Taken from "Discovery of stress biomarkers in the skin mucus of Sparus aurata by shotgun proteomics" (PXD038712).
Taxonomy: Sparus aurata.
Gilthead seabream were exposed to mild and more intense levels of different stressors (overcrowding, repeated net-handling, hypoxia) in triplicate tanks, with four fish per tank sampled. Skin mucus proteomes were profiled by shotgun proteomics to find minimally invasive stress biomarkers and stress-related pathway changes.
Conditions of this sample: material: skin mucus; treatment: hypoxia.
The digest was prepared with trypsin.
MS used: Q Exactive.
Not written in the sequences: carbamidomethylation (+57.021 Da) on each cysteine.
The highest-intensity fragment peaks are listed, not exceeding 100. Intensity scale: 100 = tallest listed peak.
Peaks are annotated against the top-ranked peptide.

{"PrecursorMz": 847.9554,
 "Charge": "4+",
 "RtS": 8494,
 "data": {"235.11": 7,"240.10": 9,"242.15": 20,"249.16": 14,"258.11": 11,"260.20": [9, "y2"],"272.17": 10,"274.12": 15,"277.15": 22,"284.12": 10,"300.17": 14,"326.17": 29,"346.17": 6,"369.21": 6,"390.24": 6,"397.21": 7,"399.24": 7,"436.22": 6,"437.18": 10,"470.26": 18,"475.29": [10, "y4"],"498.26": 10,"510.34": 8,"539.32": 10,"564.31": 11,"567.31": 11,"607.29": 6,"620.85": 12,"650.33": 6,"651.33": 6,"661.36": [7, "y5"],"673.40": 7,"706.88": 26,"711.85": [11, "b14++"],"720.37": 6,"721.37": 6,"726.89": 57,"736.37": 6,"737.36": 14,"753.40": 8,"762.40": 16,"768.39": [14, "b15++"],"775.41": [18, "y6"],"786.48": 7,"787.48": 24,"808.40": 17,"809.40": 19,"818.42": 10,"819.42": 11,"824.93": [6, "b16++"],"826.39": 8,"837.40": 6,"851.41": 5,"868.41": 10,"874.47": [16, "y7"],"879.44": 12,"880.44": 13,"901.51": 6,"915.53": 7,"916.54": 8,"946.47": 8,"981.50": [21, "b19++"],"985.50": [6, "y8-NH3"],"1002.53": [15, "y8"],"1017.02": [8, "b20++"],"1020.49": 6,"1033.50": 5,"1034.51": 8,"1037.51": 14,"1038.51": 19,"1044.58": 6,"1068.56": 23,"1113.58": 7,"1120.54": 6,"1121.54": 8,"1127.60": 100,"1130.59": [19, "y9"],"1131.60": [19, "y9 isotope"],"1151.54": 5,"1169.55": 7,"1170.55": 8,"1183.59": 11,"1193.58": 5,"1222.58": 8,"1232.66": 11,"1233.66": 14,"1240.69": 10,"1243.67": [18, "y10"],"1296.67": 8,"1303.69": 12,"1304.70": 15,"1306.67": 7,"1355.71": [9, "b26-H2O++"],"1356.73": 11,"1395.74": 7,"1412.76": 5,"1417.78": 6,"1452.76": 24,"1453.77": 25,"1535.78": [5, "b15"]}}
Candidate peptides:
* ASAGDSEPQNRPVLIIGQQAILQQVNWSQIK, probability 90%
Explained intensity: 17%
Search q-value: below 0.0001
From protein: Aminopeptidase like 1 (NPEPL1, A0A671YI76)
Location: 10-40
Protein's organism: Sparus aurata
Neutral mass: 3387.792 Da
Residues the ladder does not order: A1-L14, G17-Q19, S28-Q29, I30-K31